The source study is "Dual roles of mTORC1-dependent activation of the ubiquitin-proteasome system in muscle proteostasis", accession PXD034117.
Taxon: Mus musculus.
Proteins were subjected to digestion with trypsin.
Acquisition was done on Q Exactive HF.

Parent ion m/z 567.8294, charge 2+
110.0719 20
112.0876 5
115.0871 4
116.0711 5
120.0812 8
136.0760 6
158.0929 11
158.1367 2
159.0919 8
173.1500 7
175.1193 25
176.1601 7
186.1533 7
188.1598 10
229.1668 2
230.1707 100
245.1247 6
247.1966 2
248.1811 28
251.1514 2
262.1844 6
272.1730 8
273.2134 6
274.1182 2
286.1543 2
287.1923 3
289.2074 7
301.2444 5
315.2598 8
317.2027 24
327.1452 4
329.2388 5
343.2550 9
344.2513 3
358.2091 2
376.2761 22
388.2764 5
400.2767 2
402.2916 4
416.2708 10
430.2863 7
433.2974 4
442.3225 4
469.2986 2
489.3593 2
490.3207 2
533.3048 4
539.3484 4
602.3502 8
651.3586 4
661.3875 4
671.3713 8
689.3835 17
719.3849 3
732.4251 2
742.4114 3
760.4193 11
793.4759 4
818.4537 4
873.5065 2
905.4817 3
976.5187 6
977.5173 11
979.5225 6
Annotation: tag ion (230.1707), y1 (175.1193), b1 (317.2027), b4 (689.3835), y1-NH3 (158.0929), b5 (760.4193), b2 (416.2708), immonium W (159.0919), b4-H2O (671.3713), b3 (602.3502), a1 (289.2074), y2-NH3 (245.1247), immonium R-NH3 (112.0876), a2 (388.2764), a4 (661.3875), y7 (818.4537), y5 (533.3048), b5-H2O (742.4114), y6 (719.3849), a5 (732.4251), y3-NH3 (358.2091), b6 (873.5065)
Rank 1: (tmt)-SVWSALSR
Reliability: confident, 99%
PTMs: a TMT 6/10/11-plex tag on the N-terminus
Formula: C48[13C]4H84N13[15N]O14
Calculated mass: 1133.6396 Da
Precursor error: +4.1 ppm
Intensity explained: 51%
Source protein: NADH dehydrogenase [ubiquinone] 1 alpha subcomplex assembly factor 2 (Ndufaf2, Q59J78)
Location: 10-17
Species: Mus musculus
Measured neutral mass: 1133.644 Da
Order taken from the database: none